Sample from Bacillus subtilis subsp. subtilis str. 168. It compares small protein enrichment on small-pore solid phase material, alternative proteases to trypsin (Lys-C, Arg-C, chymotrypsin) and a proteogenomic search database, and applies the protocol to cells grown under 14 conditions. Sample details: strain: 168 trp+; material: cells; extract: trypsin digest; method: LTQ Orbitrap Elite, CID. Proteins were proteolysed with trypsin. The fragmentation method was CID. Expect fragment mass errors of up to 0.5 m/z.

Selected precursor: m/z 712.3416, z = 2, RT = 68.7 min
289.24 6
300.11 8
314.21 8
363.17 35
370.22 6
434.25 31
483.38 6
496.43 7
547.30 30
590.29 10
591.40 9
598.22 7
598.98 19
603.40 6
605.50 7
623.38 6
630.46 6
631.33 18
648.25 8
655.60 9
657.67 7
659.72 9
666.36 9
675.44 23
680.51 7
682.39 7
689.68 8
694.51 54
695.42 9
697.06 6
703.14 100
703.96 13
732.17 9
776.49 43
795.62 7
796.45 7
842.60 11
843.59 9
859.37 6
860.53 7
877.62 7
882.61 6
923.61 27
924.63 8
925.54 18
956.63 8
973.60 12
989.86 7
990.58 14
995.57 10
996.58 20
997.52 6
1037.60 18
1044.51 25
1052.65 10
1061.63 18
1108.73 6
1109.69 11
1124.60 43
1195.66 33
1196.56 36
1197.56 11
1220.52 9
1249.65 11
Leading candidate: (cam)-GNASNFTQLAGMR (more likely than not, 70%) / anything else (less likely, 30%)
Ions assigned:
p-H2O++: 703.14
y10: 1124.60
y7: 776.49
y3: 363.17
y11: 1195.66
y4: 434.25
y5: 547.30
y8: 923.61
b10-NH3: 1044.51
y6: 675.44
b10: 1061.63
b6-NH3: 631.33
y9: 1037.60
b9: 990.58
b9-NH3: 973.60
b12: 1249.65
y12++: 655.60
b6: 648.25
y8 M+1: 924.63
b3: 300.11
b8: 877.62
b8-NH3: 860.53
b6-H2O: 630.46
b5-H2O: 483.38
y2-NH3: 289.24
b8-H2O: 859.37
b4-NH3: 370.22